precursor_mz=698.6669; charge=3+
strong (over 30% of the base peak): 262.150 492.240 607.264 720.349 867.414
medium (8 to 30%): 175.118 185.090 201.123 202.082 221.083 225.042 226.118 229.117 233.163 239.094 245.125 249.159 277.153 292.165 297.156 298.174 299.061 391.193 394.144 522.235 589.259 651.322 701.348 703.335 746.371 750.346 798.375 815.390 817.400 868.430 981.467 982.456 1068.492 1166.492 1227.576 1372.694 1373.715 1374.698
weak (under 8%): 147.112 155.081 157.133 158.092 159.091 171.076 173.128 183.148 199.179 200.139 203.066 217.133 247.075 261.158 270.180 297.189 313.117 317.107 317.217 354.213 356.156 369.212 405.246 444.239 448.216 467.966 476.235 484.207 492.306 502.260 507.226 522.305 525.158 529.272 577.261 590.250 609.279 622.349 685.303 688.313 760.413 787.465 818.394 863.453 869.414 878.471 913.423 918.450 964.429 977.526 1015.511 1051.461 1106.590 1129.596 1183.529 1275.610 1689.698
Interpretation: IYKDMFLDSNFLDTESR - confident
Modifications: none; Elemental formula: C93H140N22O31S; Calculated monoisotopic mass: 2092.9776 Da; Mass error: +0.6 ppm; Share of listed intensity explained: 60%; Backbone bonds with an ion: 14 of 16; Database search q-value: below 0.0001; Organism: Canis lupus; Observed mass: 2092.979 Da; Order not shown by the fragments: I1-Y2, D4-M5
Marked peaks:
- y1-NH3, 158.092
- y1, 175.118
- int LD-CO, 201.123
- int SN, 202.082
- int DS, 203.066
- int LD, 229.117
- int FL-CO, 233.163
- y2-NH3, 245.125
- int DM, 247.075
- a2, 249.159
- int FL, 261.158
- y2, 262.150
- b2, 277.153
- int YK, 292.165
- int DSN, 317.107
- y3, 391.193
- int DMF, 394.144
- b3, 405.246
- y4, 492.240
- b4-H2O, 502.260
- int DMFL, 507.226
- int KDMF, 522.235
- y5-H2O, 589.259
- y5-NH3, 590.250
- y5, 607.264
- b5, 651.322
- y6-NH3, 703.335
- y6, 720.349
- b6, 798.375
- y7, 867.414
- y8-NH3, 964.429
- y8, 981.467
- y16-NH3^2+, 982.456
- y9-NH3, 1051.461
- y9, 1068.492
- y10-NH3, 1166.492
- y10, 1183.529
- b10, 1227.576

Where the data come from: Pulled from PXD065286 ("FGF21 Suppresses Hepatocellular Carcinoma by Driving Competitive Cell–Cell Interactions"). organism=Canis lupus familiaris. Sample conditions: strain: MDCK; material: cells; genotype: FLAG-tagged ASK1 stable expression with tetracycline-inducible Scrib shRNA; extract: biotin switch, anti-FLAG immunoprecipitation of ASK1, trypsin digest. The peptides result from digestion with trypsin. MS/MS acquired on Q Exactive.